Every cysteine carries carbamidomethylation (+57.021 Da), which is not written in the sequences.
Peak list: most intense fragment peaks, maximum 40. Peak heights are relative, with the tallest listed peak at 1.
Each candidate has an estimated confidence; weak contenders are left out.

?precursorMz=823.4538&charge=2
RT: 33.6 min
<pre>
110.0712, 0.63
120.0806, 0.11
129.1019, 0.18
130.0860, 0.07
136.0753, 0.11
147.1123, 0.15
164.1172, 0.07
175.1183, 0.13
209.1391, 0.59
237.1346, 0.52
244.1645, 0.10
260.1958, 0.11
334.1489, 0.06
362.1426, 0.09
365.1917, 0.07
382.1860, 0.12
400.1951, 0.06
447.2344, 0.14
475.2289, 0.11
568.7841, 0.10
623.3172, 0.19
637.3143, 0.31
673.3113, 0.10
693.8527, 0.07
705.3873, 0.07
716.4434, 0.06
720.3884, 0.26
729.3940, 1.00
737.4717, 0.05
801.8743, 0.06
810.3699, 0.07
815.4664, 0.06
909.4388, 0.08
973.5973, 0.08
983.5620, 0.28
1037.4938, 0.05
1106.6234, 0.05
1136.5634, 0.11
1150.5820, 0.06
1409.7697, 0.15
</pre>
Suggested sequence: HVYCLHVINHILK
Match probability: 99%
Alternatives: none
Modified residues: only the fixed ones | Bond coverage: 9 of 12 | Protein: U3 small nucleolar RNA-associated protein 25 homolog (UTP25, Q68CQ4) | Stretches of unproven order: H1-V2, C4-L5, I8-N9
Marked peaks: 110.0712 [imm. H], 209.1391 [a2], 237.1346 [b2], 637.3143 [b10^2+], 129.1019 [y1-H2O], 1409.7697 [y11], 147.1123 [y1], 382.1860 [b3-H2O], 136.0753 [imm. Y], 260.1958 [y2], 1136.5634 [b9], 568.7841 [b9^2+], 673.3113 [b5], 973.5973 [y8], 909.4388 [b7], 693.8527 [b11^2+], 365.1917 [INH internal], 705.3873 [y11^2+], 810.3699 [b6], 130.0860 [y1-NH3], 400.1951 [b3], 737.4717 [y6]

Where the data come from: The sample is from Homo sapiens. Sample conditions: run type: fraction series; strain: MHCC97H; material: cells; health: hepatocellular carcinoma; method: Q Exactive, data-dependent LC-MS/MS. Dissociation method: HCD.